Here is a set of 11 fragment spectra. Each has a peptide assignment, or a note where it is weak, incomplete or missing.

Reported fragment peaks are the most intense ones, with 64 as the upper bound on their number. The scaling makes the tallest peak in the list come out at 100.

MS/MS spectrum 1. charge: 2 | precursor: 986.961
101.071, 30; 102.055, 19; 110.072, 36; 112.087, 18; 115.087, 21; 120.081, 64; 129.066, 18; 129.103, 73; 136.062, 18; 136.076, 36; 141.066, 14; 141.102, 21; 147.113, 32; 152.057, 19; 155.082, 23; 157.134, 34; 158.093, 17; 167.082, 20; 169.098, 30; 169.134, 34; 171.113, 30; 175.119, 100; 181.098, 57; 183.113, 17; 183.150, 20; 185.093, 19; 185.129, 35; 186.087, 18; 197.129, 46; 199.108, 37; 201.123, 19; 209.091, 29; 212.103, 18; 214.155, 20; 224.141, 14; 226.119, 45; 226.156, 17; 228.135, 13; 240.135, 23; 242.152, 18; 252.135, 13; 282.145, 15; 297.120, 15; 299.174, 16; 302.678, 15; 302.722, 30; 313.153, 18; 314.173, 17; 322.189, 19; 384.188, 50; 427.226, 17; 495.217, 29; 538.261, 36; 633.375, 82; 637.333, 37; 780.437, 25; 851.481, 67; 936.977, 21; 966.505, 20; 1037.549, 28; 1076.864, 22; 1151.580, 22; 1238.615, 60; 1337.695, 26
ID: AT(ph)PTGQVSNADAFPTLFR [80%] or ATPT(ph)GQVSNADAFPTLFR [20%]
Organism: Neurospora crassa
Matched peaks (best match): 101.071 imm. Q | 112.087 imm. R-NH3 | 120.081 imm. F | 155.082 b2-H3PO4 | 158.093 y1-NH3 | 175.119 y1 | 252.135 b3-H3PO4 | 322.189 y2 | 384.188 internal PTGQ | 538.261 b6-H3PO4 | 633.375 y5 | 637.333 b7-H3PO4 | 780.437 y6 | 851.481 y7 | 966.505 y8 | 1037.549 y9 | 1151.580 y10 | 1238.615 y11 | 1337.695 y12

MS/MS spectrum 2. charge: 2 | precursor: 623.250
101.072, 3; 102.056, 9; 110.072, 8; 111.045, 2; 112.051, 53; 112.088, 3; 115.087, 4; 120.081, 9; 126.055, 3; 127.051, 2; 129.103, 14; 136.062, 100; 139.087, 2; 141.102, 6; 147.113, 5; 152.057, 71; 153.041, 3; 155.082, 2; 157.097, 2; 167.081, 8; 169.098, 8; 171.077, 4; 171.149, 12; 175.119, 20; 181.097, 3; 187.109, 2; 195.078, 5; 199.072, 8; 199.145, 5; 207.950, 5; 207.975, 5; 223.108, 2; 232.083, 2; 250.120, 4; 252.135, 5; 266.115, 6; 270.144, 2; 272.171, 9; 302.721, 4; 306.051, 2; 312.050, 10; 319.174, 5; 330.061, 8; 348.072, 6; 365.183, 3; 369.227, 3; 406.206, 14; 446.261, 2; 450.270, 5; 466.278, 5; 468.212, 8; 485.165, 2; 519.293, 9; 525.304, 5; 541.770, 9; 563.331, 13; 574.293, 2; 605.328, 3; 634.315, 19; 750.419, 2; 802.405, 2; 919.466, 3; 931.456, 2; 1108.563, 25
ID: ESES(ph)VDISGSR [65%] or ES(ph)ESVDISGSR [25%]
Organism: Neurospora crassa
Matched peaks (best match): 102.056 a1 | 112.088 imm. R-NH3 | 175.119 y1 | 199.072 b2-H2O | 319.174 y3 | 406.206 y4 | 519.293 y5 | 634.315 y6 | 802.405 y8-H3PO4 | 931.456 y9-H3PO4

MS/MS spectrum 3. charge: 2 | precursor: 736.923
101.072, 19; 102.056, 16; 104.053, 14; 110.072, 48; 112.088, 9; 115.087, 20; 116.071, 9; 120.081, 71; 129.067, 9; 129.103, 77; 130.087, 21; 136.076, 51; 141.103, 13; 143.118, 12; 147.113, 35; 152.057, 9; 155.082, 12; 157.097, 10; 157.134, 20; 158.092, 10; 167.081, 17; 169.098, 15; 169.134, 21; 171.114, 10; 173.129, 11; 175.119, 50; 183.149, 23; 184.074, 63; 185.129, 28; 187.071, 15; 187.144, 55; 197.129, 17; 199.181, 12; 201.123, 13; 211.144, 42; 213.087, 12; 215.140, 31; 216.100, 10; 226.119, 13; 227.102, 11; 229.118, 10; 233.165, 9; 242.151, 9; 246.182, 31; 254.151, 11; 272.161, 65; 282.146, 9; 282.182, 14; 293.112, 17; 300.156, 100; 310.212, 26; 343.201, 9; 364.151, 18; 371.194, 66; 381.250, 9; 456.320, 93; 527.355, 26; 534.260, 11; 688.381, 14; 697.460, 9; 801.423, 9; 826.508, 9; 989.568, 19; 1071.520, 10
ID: ADIAIYEAVAPLVK [99%]
PTMs: none
Monoisotopic mass: 1471.8286 Da
Organism: Neurospora crassa
Residues whose order the peaks leave open: A1-D2, A8-V9, P11-L12
Matched peaks: 102.056 imm. E | 129.103 y1-H2O | 130.087 y1-NH3 | 136.076 imm. Y | 147.113 y1 | 187.071 b2 | 242.151 internal AVA | 246.182 y2 | 272.161 a3 | 282.146 b3-H2O | 282.182 internal APL | 300.156 b3 | 310.212 internal PLV | 343.201 a4 | 364.151 internal YEA | 371.194 b4 | 381.250 internal VAPL | 456.320 y4 | 527.355 y5 | 697.460 y7 | 826.508 y8 | 989.568 y9

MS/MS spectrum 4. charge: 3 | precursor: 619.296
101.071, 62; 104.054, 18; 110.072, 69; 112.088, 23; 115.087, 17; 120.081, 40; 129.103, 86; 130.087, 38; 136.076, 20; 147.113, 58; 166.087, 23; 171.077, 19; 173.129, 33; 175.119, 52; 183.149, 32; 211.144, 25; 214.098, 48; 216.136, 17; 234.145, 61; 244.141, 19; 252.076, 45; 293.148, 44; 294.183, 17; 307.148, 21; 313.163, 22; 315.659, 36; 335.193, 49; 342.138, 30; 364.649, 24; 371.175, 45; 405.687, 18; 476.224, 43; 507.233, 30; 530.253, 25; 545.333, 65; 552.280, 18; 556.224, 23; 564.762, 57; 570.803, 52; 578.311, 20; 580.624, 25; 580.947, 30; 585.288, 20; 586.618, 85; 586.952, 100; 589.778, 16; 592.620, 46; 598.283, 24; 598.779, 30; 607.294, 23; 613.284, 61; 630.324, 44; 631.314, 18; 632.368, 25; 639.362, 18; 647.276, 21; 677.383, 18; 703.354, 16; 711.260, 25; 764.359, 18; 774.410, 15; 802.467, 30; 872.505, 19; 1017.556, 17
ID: RSS(ph)YHQSQGLSPLTSK [85%] or RS(ph)SYHQSQGLSPLTSK [15%]
PTMs: phosphorylation on S3
Monoisotopic mass: 1854.8625 Da
Organism: Neurospora crassa
Residues whose order the peaks leave open: R1-S2, S3-H5, S7-Q8, P12-L13
Matched peaks (best match): 101.071 imm. Q | 110.072 imm. H | 112.088 imm. R-NH3 | 129.103 y1-H2O | 130.087 y1-NH3 | 136.076 imm. Y | 147.113 y1 | 216.136 y2-H2O | 234.145 y2 | 244.141 b2 | 307.148 b5-H3PO4 2+ | 313.163 b3-H3PO4 | 335.193 y3 | 371.175 b6-H3PO4 2+ | 476.224 b4-H3PO4 | 507.233 b9-H3PO4 2+ | 545.333 y5 | 556.224 b9 2+ | 607.294 b11-H3PO4 2+ | 613.284 prec-H2O 3+ | 632.368 y6 | 647.276 b11-H2O 2+ | 711.260 b5 | 802.467 y8 | 1017.556 y10

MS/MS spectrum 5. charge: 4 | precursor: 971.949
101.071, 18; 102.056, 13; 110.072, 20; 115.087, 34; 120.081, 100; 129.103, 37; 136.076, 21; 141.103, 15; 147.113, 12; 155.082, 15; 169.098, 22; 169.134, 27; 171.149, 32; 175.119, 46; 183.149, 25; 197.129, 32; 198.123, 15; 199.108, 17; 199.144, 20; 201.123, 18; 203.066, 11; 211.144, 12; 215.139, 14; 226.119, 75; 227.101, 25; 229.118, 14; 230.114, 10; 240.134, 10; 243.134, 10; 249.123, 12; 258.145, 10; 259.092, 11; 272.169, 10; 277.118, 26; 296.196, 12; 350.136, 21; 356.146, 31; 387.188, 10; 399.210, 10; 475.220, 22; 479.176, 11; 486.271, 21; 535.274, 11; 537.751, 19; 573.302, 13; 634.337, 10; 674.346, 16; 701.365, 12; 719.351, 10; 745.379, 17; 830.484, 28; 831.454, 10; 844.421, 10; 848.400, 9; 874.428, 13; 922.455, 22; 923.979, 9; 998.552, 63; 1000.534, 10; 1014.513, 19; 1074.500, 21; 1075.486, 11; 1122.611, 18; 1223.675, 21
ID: VVEEAET(ph)PAHEEKAEAPVVEEVEASAPEESNIEEK [55%] or VVEEAETPAHEEKAEAPVVEEVEAS(ph)APEESNIEEK [5%]
Matched peaks (best match): 102.056 imm. E | 110.072 imm. H | 129.103 y1-H2O | 147.113 y1 | 171.149 a2 | 199.144 b2 | 258.145 y2-H2O | 387.188 y3-H2O | 537.751 y9 2+ | 719.351 y6 | 848.400 y7 | 1074.500 y9

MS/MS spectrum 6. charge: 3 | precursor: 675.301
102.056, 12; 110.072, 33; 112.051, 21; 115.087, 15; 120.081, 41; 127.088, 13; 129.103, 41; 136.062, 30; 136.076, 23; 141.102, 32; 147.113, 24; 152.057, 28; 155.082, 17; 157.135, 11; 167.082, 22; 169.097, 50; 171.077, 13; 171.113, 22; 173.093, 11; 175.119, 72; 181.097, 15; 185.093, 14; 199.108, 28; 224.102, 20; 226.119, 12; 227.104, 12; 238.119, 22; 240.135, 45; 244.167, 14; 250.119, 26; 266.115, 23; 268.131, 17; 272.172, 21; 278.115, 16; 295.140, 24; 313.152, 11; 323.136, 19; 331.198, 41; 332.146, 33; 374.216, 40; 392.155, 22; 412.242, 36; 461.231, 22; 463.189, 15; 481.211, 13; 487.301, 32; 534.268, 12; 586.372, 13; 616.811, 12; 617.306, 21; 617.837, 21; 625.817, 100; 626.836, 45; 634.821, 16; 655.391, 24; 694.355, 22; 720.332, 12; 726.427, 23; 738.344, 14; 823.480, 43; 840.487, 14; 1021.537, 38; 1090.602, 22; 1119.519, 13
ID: EGPGSAPAAPS(ph)TPAS(ph)VIAQR [45%] or EGPGSAPAAPST(ph)PAS(ph)VIAQR [40%]
Organism: Neurospora crassa
Matched peaks (best match): 102.056 a1 | 175.119 y1 | 240.135 internal APA | 266.115 b3-H2O | 313.152 internal PGSA | 323.136 b4-H2O | 374.216 y3 | 412.242 y8-H3PO4 2+ | 461.231 y8 2+ | 481.211 b6-H2O | 487.301 y4 | 586.372 y5 | 655.391 y6-H3PO4 | 720.332 b9-H2O | 726.427 y7-H3PO4 | 738.344 b9 | 823.480 y8-H3PO4

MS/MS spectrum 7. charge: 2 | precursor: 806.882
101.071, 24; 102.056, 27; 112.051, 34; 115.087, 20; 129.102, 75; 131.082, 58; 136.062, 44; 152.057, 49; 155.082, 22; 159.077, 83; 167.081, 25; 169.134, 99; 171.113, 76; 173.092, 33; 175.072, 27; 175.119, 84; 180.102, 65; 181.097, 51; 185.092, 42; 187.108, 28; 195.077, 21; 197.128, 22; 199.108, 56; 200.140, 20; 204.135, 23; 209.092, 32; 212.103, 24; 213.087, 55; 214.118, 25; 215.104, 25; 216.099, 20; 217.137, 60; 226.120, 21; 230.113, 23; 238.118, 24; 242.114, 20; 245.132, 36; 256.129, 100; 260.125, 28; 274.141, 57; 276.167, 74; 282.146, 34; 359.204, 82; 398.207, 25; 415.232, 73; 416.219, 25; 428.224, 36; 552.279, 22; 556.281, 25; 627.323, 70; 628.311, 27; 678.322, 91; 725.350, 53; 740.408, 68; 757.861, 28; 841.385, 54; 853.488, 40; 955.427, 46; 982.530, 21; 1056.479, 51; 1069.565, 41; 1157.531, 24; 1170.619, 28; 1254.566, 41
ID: SSVATSEIIAQS(ph)PSR [98%]
PTMs: phosphorylation on S12
Monoisotopic mass: 1611.7505 Da
Organism: Neurospora crassa
Residues whose order the peaks leave open: A4-S12, P13-S14
Matched peaks: 101.071 imm. Q | 102.056 imm. E | 175.072 b2 | 175.119 y1 | 242.114 internal ATS-H2O | 256.129 b3-H2O | 260.125 internal ATS | 274.141 b3 | 359.204 y3 | 428.224 y4-H3PO4 | 556.281 y5-H3PO4 | 627.323 y6-H3PO4 | 740.408 y7-H3PO4 | 853.488 y8-H3PO4 | 982.530 y9-H3PO4 | 1069.565 b11-H2O | 1170.619 y11-H3PO4 | 1254.566 b12

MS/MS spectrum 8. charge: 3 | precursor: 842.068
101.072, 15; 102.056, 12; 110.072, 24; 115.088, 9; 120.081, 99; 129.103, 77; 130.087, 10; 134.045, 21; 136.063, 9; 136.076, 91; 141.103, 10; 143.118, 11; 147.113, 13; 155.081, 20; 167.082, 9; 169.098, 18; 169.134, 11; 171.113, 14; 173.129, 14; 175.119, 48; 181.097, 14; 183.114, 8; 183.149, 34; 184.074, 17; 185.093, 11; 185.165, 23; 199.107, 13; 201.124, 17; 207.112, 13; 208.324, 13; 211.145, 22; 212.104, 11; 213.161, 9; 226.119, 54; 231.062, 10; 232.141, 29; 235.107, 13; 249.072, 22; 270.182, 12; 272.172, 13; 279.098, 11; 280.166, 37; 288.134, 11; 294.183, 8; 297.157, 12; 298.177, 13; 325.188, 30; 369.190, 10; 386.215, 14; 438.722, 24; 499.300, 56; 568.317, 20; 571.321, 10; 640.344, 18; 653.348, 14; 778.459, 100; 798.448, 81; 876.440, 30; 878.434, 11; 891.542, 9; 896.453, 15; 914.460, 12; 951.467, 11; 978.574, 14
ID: SLRVDS(ph)PALDMSM(ox)NIPTLTPNR [55%] or SLRVDS(ph)PALDM(ox)SMNIPTLTPNR [30%]
Organism: Neurospora crassa
Matched peaks (best match): 173.129 a2 | 175.119 y1 | 183.114 b2-H2O | 201.124 b2 | 369.190 y3-NH3 | 386.215 y3 | 571.321 b5 | 640.344 b6-H3PO4 | 798.448 y7

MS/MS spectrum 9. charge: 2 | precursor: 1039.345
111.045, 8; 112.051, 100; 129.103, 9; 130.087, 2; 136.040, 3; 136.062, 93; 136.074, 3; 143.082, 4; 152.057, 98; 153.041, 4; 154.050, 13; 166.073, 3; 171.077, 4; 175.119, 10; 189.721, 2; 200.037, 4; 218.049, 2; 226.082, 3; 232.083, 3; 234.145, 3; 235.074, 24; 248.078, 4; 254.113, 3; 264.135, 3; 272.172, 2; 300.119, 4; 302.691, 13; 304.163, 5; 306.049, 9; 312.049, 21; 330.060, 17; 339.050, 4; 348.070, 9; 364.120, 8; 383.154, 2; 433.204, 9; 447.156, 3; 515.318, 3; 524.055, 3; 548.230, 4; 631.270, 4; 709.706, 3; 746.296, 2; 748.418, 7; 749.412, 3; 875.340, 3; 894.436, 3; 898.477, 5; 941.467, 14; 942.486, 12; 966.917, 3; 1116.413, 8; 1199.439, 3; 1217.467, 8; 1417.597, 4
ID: SM(ox)ETS(ph)LTGSDEDT(ph)DEER [40%] or SM(ox)ETSLT(ph)GSDEDT(ph)DEER [20%] or SM(ox)ET(ph)SLTGSDEDT(ph)DEER [15%] or SM(ox)ETSLTGS(ph)DEDT(ph)DEER [10%]
Organism: Neurospora crassa
Matched peaks (best match): 171.077 b2-CH4SO | 175.119 y1 | 235.074 b2 | 300.119 b3-CH4SO | 304.163 y2 | 364.120 b3 | 433.204 y3 | 447.156 b4-H2O | 548.230 y4 | 631.270 y5-H3PO4 | 746.296 y6-H3PO4 | 875.340 y7-H3PO4

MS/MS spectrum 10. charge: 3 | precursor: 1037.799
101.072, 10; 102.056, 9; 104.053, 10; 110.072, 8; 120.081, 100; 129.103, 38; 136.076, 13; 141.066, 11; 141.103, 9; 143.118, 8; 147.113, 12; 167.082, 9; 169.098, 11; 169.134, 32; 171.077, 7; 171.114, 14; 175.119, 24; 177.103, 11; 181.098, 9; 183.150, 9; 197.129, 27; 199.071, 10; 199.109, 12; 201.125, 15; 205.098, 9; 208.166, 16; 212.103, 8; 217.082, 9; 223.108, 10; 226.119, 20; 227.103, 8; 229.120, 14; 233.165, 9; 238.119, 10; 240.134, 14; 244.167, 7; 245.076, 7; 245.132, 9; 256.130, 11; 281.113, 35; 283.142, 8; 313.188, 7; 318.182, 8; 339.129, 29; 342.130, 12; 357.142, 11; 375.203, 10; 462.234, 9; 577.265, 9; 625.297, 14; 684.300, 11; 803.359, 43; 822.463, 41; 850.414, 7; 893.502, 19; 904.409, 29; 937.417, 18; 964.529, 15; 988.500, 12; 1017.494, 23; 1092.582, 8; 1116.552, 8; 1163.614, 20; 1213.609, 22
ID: ESGT(ph)PTEEEKVTDMVANPVITPEDWEK [65%] or ESGTPT(ph)EEEKVTDMVANPVITPEDWEK [10%] or ESGTPTEEEKVT(ph)DMVANPVITPEDWEK [10%]
Organism: Neurospora crassa
Matched peaks (best match): 102.056 a1 | 104.053 imm. M | 129.103 y1-H2O | 147.113 y1 | 199.071 b2-H2O | 217.082 b2 | 223.108 y3-NH3 2+ | 283.142 internal ANP | 342.130 internal PED | 357.142 b4-H3PO4 | 462.234 y3 | 577.265 y4 | 803.359 y6 | 904.409 y7 | 1017.494 y8 | 1116.552 y9 | 1213.609 y10

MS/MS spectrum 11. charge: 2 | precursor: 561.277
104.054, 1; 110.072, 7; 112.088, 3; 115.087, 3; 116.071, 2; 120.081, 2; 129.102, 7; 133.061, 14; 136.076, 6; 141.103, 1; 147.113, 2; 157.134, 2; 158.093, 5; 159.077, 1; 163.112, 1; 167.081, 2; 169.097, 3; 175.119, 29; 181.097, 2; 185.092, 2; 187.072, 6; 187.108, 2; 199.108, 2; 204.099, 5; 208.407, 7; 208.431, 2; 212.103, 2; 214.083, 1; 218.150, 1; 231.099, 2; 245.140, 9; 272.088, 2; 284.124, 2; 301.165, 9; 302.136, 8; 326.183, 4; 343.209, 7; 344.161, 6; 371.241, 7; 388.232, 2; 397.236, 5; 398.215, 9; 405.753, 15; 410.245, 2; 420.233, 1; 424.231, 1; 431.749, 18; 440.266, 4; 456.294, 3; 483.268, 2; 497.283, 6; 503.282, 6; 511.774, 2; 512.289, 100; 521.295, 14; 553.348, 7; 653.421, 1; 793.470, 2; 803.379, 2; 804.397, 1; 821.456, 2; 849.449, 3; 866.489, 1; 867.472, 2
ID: SGS(ph)PTRLPAR [95%]
PTMs: phosphorylation on S3
Monoisotopic mass: 1120.5390 Da
Organism: Neurospora crassa
Residues whose order the peaks leave open: S1-S3, P4-R6, P8-A9
Matched peaks: 112.088 imm. R-NH3 | 141.103 internal PA-CO | 158.093 y1-NH3 | 169.097 internal PA | 175.119 y1 | 181.097 internal PT-H2O | 199.108 internal PT | 214.083 b3-H3PO4 | 326.183 y3-NH3 | 343.209 y3 | 371.241 internal TRL | 397.236 y7-NH3 2+ | 405.753 y7 2+ | 440.266 y8-H3PO4 2+ | 456.294 y4 | 512.289 prec-H3PO4 2+ | 793.470 y7-NH3 | 849.449 b9-H3PO4

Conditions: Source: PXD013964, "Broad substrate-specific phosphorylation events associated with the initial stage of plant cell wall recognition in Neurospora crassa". Organism(s): Neurospora crassa. Cleavage enzyme: trypsin. MS/MS acquired on Q Exactive.